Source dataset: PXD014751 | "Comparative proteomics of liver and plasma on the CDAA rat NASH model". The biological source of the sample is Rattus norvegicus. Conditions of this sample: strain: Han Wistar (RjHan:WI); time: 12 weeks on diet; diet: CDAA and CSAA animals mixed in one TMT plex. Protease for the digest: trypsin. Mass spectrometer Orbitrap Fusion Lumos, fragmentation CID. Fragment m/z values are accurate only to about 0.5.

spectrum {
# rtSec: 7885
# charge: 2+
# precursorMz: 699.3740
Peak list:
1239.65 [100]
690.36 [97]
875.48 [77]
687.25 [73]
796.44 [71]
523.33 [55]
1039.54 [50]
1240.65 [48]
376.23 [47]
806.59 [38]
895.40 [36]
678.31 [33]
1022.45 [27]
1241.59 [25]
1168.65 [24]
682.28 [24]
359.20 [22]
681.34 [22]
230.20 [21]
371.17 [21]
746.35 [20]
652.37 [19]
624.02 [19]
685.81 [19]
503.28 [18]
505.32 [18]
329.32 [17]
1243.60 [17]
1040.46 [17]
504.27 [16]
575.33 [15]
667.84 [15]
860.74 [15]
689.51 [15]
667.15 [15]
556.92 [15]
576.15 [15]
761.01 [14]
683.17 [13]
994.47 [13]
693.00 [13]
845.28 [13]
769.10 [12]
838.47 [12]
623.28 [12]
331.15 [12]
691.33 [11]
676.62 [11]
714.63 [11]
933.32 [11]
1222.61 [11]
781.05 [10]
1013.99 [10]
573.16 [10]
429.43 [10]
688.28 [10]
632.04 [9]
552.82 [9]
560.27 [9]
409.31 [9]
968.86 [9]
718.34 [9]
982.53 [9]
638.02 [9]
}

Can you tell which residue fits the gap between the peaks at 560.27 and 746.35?
The distance between the peaks is 186.08, which fits the residue mass of tryptophan (W), 186.08.

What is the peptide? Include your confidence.
[+229.1629]-EGSGWEFK[+229.1629]
P(correct): 99%
Other contenders: none in contention

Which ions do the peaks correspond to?
| m/z | ion |
|---|---|
| 376.23 | y_1 |
| 523.33 | y_2 |
| 652.37 | y_3 |
| 838.47 | y_4 |
| 895.40 | y_5 |
| 982.53 | y_6 |
| 1039.54 | y_7 |
| 359.20 | b_1 |
| 503.28 | b_3 |
| 560.27 | b_4 |
| 746.35 | b_5 |
| 875.48 | b_6 |
| 1022.45 | b_7 |
| 505.32 | y_2-H2O |
| 331.15 | a_1 |
| 718.34 | a_5 |
| 994.47 | a_7 |
| 690.36 | prec-H2O++ |
| 1040.46 | y_7 M+1 |